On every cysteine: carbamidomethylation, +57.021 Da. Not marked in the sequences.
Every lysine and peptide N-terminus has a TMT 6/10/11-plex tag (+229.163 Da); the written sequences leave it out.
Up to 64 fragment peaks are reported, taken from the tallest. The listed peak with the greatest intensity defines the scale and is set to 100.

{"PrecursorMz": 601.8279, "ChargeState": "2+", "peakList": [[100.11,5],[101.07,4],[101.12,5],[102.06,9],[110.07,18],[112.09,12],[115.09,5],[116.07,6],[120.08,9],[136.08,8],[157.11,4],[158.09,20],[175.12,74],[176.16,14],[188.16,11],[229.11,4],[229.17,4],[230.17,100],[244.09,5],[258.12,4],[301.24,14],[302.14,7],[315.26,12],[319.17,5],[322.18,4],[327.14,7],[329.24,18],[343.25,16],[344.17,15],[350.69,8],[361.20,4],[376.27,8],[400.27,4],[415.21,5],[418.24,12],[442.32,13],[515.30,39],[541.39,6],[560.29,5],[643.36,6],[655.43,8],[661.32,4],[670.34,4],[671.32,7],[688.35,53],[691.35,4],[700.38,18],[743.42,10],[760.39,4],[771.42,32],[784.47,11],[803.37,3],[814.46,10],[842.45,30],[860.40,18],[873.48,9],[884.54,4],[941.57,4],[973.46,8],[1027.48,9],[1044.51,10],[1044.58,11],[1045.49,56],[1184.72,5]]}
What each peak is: y1 175.12; y2 361.20; y5 560.29; y6 688.35; y7 803.37; y8 860.40; b1 343.25; b2 400.27; b3 515.30; b4 643.36; b5 700.38; b6 771.42; b7 842.45; y1-H2O 157.11; y1-NH3 158.09; y2-NH3 344.17; y3-NH3 415.21; y6-NH3 671.32; a1 315.26; a6 743.42; a7 814.46; int DQ 244.09; int AW 258.12; Q immonium 101.07; R-NH3 immonium 112.09; tag ion 230.17
Top hit: LGDQGAAWR (99%)
Formula: C50[13C]4H84N15[15N]O15
Precursor error: +0.5 ppm
Explained intensity: 60%
Cleavages seen: 8 of 8
Species: Nematostella vectensis
Order not fixed by the main ion series: none

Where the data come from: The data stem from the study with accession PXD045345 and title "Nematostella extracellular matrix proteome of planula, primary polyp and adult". Taxonomy: Nematostella vectensis. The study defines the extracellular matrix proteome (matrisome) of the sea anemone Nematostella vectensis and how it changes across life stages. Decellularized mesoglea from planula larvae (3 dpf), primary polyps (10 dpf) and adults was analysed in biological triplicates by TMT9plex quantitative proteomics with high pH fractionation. Recorded for this sample: material: decellularized mesoglea (extracellular matrix). Protein cleavage by trypsin. Measured on Q Exactive.